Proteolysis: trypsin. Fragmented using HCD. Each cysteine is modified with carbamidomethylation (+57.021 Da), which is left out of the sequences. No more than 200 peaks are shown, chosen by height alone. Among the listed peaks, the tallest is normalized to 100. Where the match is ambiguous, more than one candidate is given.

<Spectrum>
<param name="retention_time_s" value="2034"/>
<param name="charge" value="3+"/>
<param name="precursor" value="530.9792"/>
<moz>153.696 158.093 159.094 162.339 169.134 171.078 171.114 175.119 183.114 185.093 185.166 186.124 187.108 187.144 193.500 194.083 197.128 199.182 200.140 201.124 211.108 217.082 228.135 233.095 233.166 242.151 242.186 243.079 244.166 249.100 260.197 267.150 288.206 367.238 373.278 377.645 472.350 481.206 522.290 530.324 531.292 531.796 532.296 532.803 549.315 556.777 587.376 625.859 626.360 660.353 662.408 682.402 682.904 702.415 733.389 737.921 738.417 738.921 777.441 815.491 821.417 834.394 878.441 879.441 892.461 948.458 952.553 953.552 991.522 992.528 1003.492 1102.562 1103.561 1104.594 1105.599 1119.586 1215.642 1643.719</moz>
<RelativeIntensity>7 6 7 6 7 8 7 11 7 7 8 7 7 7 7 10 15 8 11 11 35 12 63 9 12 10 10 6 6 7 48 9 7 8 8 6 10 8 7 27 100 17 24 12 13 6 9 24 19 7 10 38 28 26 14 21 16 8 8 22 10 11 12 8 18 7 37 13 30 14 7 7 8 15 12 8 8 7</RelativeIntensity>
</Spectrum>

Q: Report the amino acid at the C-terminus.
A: Lysine, K.

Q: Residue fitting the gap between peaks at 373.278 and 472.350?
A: The interval measures 99.072 and matches valine (V), residue mass 99.068.

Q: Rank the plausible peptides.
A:
  VQLGIQHIDDVILK, probability 99%

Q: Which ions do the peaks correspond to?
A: 228.14 [b2+], 260.20 [y2+], 682.40 [y12++], 952.55 [y8+], 211.11 [b2-NH3+], 682.90 [y12++ M+1], 702.42 [y6+], 625.86 [y11++], 815.49 [y7+], 737.92 [y13-NH3++], 626.36 [y11++ M+1], 738.42 [y13-NH3++ M+1], 953.55 [y8+ M+1], 200.14 [a2+], 472.35 [y4+], 242.19 [y2-H2O+], 242.15 [int. QL], 587.38 [y5+], 738.92 [y13-NH3++ M+2], 373.28 [y3+], 1103.56 [b10-NH3+ M+1], 481.21 [int. HIDD], 1119.59 [b10+], 187.14 [y3++], 1102.56 [b10-NH3+], 171.11 [int. LG]

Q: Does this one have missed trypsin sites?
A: No missed cleavages.